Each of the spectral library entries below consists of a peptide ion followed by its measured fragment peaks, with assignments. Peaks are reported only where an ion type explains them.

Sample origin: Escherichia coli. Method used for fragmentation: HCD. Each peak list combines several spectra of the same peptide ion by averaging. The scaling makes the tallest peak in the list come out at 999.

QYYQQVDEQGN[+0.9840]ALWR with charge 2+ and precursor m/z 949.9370
[136.076,999] [immonium Y]
[159.092,181] [immonium W]
[175.119,411] [y1]
[264.135,195] [a2]
[274.119,270] [b2-H2O]
[292.128,291] [b2]
[361.199,84] [y2]
[455.194,112] [b3]
[545.321,470] [y4]
[660.346,91] [y5]
[974.473,115] [y8]
[1089.500,188] [y9]
[1188.570,123] [y10]
[1298.626,333] [y11-H2O]
[1316.627,81] [y11]
[1607.732,87] [y13]
ID confidence: confident

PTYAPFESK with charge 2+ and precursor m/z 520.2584
[102.055,177] [immonium E]
[120.081,459] [immonium F]
[129.102,993] [y1-H2O]
[130.087,494] [y1-NH3]
[136.076,656] [immonium Y]
[141.102,218] [AP-CO internal]
[147.113,740] [y1]
[169.097,272] [AP internal]
[171.113,952] [a2]
[181.097,477] [b2-H2O]
[199.108,513] [b2]
[217.134,338] [PF-CO internal]
[234.145,448] [y2]
[237.123,195] [TY-CO internal]
[245.129,423] [PF internal]
[265.118,142] [TY internal]
[344.160,190] [b3-H2O]
[345.177,275] [y3-H2O]
[362.171,130] [b3]
[363.187,242] [y3]
[374.171,509] [PFE internal]
[433.209,162] [b4]
[445.210,113] [APFE internal]
[461.204,161] [PFES internal]
[510.256,162] [y4]
[589.298,123] [y5-H2O]
[607.309,999] [y5]
[678.346,338] [y6]
[841.411,205] [y7]
[942.458,199] [y8]
ID confidence: confident

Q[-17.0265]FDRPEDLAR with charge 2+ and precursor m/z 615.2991
[86.097,999] [immonium L/I]
[102.055,64] [immonium E]
[112.087,87] [immonium R-NH3]
[120.081,195] [immonium F]
[157.133,95] [LA-CO internal]
[158.092,123] [y1-NH3]
[175.119,536] [y1]
[185.129,67] [LA internal]
[227.102,52] [PE internal]
[229.131,47] [y2-NH3]
[231.113,57] [a2]
[350.685,59] [y6 2+]
[359.239,425] [y3]
[428.735,335] [y7 2+]
[474.268,86] [y4]
[530.235,104] [b4]
[700.362,256] [y6]
[756.330,44] [b6]
[871.357,342] [b7]
[984.441,68] [b8]
[1055.480,87] [b9]
ID confidence: confident

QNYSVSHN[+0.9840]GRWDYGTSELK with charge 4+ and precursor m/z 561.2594
[101.071,168] [a1]
[102.055,138] [immonium E]
[110.072,208] [immonium H]
[129.102,398] [y1-H2O]
[130.086,217] [y1-NH3]
[136.076,999] [immonium Y]
[147.113,370] [y1]
[159.092,156] [immonium W]
[225.098,109] [b2-H2O]
[226.083,138] [b2-NH3]
[260.197,322] [y2]
[457.195,77] [b8-H2O 2+]
[521.913,176] [y13 3+]
[550.922,211] [y14 3+]
[556.757,263] [p-H2O 4+]
[557.008,330] [p-NH3 4+]
[583.945,151] [y15 3+]
[612.956,215] [y16 3+]
[656.322,235] [y11 2+]
[661.302,79] [b6-H2O]
[667.309,128] [y17 3+]
[713.832,320] [y12 2+]
[782.363,95] [y13 2+]
[797.396,90] [y7]
[825.881,139] [y14 2+]
[875.411,77] [y15 2+]
ID confidence: confident